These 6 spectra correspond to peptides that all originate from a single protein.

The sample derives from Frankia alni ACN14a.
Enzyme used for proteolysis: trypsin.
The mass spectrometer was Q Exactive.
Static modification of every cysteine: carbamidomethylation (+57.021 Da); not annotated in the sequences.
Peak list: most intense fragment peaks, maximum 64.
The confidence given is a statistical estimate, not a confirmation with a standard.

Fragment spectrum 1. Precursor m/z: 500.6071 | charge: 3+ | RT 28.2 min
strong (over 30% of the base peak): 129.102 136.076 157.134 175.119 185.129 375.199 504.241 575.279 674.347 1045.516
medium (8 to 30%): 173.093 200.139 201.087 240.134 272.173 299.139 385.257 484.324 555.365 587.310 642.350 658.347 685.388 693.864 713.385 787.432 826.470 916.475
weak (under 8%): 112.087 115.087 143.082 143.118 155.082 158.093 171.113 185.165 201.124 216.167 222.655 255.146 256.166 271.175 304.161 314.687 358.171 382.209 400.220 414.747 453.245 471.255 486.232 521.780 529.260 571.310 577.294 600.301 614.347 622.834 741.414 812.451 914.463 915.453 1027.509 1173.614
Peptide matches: {"IAAAKEELVAEAER": "99%"}
Fragment matches:
175.12  y1
304.16  y2
375.20  y3
504.24  y4
575.28  y5
674.35  y6
787.43  y7
916.48  y8
1045.52  y9
1173.61  y10
587.31  y10 2+
622.83  y11 2+
658.35  y12 2+
693.86  y13 2+
185.13  b2
256.17  b3
713.39  b7
826.47  b8
158.09  y1-NH3
358.17  y3-NH3
486.23  y4-H2O
1027.51  y9-H2O
157.13  a2
685.39  a7
115.09  int. AA-CO
143.08  int. AA
143.12  int. VA-CO
171.11  int. VA
173.09  int. AE-CO
200.14  int. AK
201.09  int. AE
271.18  int. AAK
400.22  int. AAKE
112.09  imm R-NH3
Looks chimeric with: YYEKDDEAVLPR, charge 3, m/z 499.91; its peaks: y2 272.17, y3 385.26, y4 484.32, y5 555.37, y8 914.46

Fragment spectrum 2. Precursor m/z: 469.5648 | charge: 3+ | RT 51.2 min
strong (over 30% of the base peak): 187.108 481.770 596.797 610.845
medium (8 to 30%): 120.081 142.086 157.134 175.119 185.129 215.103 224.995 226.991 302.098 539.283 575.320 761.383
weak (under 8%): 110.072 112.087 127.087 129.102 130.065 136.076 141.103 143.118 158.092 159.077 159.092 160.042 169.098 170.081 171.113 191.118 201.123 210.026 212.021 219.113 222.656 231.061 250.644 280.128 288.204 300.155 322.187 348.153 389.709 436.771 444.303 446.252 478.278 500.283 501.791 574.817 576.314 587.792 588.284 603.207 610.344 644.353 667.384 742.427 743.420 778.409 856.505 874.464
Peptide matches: {"DVDDALWNRFR": "99%"}
Fragment matches:
175.12  y1
322.19  y2
778.41  y5
389.71  y5 2+
446.25  y6 2+
481.77  y7 2+
539.28  y8 2+
596.80  y9 2+
215.10  b2
158.09  y1-NH3
761.38  y5-NH3
874.46  y6-NH3
587.79  y9-H2O 2+
588.28  y9-NH3 2+
187.11  a2
157.13  int. AL-CO
185.13  int. AL
231.06  int. DD
300.16  int. DAL
302.10  int. DDA
112.09  imm R-NH3
120.08  imm F
159.09  imm W

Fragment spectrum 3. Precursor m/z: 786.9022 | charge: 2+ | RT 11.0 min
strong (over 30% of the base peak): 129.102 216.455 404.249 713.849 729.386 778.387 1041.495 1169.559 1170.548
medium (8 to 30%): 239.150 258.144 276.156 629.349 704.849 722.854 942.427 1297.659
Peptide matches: {"DAELRDNQVQKEK": "99%"}
Fragment matches:
276.16  y2
404.25  y3
629.35  y10 2+
729.39  y12 2+
942.43  b8
1041.50  b9
1169.56  b10
1297.66  b11
713.85  b12 2+
129.10  y1-H2O
258.14  y2-H2O
704.85  b12-H2O 2+
778.39  precursor-NH3 2+

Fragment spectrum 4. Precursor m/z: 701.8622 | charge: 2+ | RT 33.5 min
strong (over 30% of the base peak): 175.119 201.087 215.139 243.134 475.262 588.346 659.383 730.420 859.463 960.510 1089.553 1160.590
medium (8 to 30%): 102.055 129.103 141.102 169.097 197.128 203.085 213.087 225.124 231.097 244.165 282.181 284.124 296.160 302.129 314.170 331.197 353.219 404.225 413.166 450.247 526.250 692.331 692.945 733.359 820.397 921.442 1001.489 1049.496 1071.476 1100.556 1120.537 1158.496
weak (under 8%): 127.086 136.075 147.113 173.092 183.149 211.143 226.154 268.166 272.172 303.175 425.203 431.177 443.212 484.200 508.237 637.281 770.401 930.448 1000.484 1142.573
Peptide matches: {"EIAETEAALATQR": "99%"}
Fragment matches:
175.12  y1
303.18  y2
404.23  y3
475.26  y4
588.35  y5
659.38  y6
730.42  y7
859.46  y8
960.51  y9
1089.55  y10
1160.59  y11
243.13  b2
314.17  b3
443.21  b4
1100.56  b11
1142.57  y11-H2O
225.12  b2-H2O
296.16  b3-H2O
425.20  b4-H2O
526.25  b5-H2O
102.06  a1
215.14  a2
173.09  int. AT
201.09  int. AE
213.09  int. ET-H2O
231.10  int. ET
431.18  int. AETE

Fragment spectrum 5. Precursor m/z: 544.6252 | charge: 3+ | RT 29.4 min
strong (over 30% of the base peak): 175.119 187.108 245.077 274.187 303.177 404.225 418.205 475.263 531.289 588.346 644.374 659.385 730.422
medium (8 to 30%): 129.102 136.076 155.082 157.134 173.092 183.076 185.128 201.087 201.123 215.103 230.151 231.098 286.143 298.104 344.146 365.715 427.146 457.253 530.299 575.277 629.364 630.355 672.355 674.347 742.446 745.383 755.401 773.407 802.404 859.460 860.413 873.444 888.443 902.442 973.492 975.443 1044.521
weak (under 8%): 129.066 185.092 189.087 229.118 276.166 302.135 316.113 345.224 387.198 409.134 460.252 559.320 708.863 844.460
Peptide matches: {"TKEIAETEAALATQR": "98%"}
Fragment matches:
175.12  y1
303.18  y2
404.23  y3
475.26  y4
588.35  y5
659.39  y6
730.42  y7
365.72  y7 2+
859.46  y8
230.15  b2
672.36  b6
773.41  b7
902.44  b8
973.49  b9
1044.52  b10
457.25  y4-H2O
755.40  b7-H2O
302.14  int. AET

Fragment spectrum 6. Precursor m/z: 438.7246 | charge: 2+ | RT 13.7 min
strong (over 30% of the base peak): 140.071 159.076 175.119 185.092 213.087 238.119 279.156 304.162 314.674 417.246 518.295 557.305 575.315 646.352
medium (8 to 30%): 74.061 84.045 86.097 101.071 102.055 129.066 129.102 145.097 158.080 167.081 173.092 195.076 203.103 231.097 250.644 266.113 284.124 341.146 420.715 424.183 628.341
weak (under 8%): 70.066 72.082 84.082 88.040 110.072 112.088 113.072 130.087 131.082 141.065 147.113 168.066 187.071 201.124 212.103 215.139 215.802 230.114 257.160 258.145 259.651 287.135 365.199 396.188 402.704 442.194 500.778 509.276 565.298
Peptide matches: {"ETAGTLER": "99%"}
Fragment matches:
175.12  y1
304.16  y2
417.25  y3
518.30  y4
259.65  y4 2+
575.32  y5
646.35  y6
231.10  b2
287.14  y2-NH3
250.64  y4-H2O 2+
557.31  y5-H2O
279.16  y5-H2O 2+
628.34  y6-H2O
314.67  y6-H2O 2+
365.20  y7-H2O 2+
213.09  b2-H2O
284.12  b3-H2O
341.15  b4-H2O
442.19  b5-H2O
102.06  a1
203.10  a2
101.07  int. AG-CO
129.07  int. AG
131.08  int. GT-CO
141.07  int. GT-H2O
145.10  int. TA-CO
159.08  int. GT
173.09  int. TA
212.10  int. TAG-H2O
215.14  int. TL
230.11  int. TAG
74.06  imm T
84.05  imm E-H2O
86.10  imm L/I
112.09  imm R-NH3

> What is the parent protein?
ATPase involved in DNA repair (FRAAL0957, Q0RS42).

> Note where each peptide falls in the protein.
IAAAKEELVAEAER (156-169), DVDDALWNRFR (276-286), DAELRDNQVQKEK (304-316), ETAGTLER (352-359), TKEIAETEAALATQR (410-424), EIAETEAALATQR (412-424).

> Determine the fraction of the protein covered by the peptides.
Of the 432 residues in the protein, the peptides cover 61, or 14%.